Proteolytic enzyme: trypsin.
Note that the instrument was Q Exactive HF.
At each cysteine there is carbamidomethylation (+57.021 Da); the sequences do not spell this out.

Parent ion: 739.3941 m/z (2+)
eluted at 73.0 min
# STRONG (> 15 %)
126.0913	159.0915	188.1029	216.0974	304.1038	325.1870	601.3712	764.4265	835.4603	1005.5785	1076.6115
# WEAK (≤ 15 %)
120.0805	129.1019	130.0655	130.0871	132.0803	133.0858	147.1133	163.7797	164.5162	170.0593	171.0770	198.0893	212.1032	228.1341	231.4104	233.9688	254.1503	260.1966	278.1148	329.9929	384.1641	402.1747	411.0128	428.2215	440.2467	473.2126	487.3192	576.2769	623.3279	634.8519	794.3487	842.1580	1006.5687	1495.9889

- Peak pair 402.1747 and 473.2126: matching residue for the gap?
  The gap comes to 71.0379. The residue that fits is alanine (A), residue mass 71.0371.

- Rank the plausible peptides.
  NTWAK(ac)AYNNLIK [secure]

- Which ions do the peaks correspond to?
  126.0913 immonium K(ac)-17, 129.1019 y1-18, 130.0871 y1-17, 147.1133 y1, 159.0915 immonium W, 188.1029 a2, 198.0893 b2-18, 216.0974 b2, 228.1341 NL internal, 260.1966 y2, 278.1148 YN internal, 384.1641 b3-18, 402.1747 b3, 473.2126 b4, 487.3192 y4, 601.3712 y5, 623.3279 y10-17^2+, 764.4265 y6, 835.4603 y7, 1005.5785 y8, 1076.6115 y9

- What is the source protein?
  Carnitine O-acetyltransferase (Crat, P47934), residues 257 to 268.

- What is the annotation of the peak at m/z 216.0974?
  m/z 216.0974 represents b2, namely the first 2 residues (NT), charge 1+.